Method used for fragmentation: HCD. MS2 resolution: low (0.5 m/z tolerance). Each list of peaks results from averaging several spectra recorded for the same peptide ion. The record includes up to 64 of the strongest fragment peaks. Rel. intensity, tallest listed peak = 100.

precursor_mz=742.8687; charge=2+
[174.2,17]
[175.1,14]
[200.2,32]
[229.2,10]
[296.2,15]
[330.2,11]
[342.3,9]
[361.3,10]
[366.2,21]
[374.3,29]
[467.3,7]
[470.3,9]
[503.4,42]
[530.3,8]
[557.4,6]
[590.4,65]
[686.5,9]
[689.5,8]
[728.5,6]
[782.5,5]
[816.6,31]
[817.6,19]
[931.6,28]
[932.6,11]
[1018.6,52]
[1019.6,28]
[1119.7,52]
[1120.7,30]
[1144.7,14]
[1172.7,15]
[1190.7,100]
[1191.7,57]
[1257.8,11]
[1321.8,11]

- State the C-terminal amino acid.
  K, that is, lysine.

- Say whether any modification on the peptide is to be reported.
  Modifications to report: none.

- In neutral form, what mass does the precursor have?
  1483.723 Da = 2 × (m/z − 1.00728).

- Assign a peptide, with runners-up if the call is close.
  * YMATSDLLSELNK 0.99

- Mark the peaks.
  b3+: 366.2
y3+: 374.3
b4+: 467.3
y4+: 503.4
y5+: 590.4
y6-NH3+: 686.5
b7+: 782.5
y7+: 816.6
y7+ isotope: 817.6
y8+: 931.6
y8+ isotope: 932.6
y9+: 1018.6
y9+ isotope: 1019.6
y10+: 1119.7
y10+ isotope: 1120.7
y11-H2O+: 1172.7
y11+: 1190.7
y11+ isotope: 1191.7
y12+: 1321.8

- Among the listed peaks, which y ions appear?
  y3, y4, y5, y7, y8, y9, y10, y11 and y12.

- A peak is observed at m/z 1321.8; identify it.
  m/z 1321.8 represents y12+, namely the last 12 residues (MATSDLLSELNK), charge 1+.

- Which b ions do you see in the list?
  b3, b4 and b7.